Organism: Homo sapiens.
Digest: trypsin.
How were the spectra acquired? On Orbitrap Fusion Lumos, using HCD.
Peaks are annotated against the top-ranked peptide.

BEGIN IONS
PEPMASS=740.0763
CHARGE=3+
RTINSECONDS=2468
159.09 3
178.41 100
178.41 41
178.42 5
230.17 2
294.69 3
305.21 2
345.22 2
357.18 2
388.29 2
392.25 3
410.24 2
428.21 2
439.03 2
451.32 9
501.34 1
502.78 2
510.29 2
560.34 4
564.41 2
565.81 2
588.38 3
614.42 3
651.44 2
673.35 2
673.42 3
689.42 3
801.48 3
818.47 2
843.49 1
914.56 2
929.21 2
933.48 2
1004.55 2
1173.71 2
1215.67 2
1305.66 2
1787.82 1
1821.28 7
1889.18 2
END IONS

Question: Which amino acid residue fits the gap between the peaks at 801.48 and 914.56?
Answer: The step is 113.08; leucine or isoleucine (L/I) has residue mass 113.08 and matches it.

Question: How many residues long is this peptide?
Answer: Peptide length = 14 residues.

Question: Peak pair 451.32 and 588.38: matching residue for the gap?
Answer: Observed difference: 137.06. Matching residue: histidine (H). Residue mass: 137.06.

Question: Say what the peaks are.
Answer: y1 +K(+304.21) = 451.32; y2 +H = 588.38; y2(2+) = 294.69; y3 +T = 689.42; y3(2+) = 345.22; y4 +E = 818.47; y5 +W = 1004.55; y5(2+) = 502.78; b1 +(+304.21)-S = 392.25; b3 +PA = 560.34; b4 +I = 673.42; b5 +Q = 801.48; b6 +I = 914.56; immonium W = 159.09; intact tag = 305.21

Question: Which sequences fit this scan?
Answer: (+304.21)-SPAIQINGEWETHK(+304.21) 99%

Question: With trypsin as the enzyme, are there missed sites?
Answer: No, none.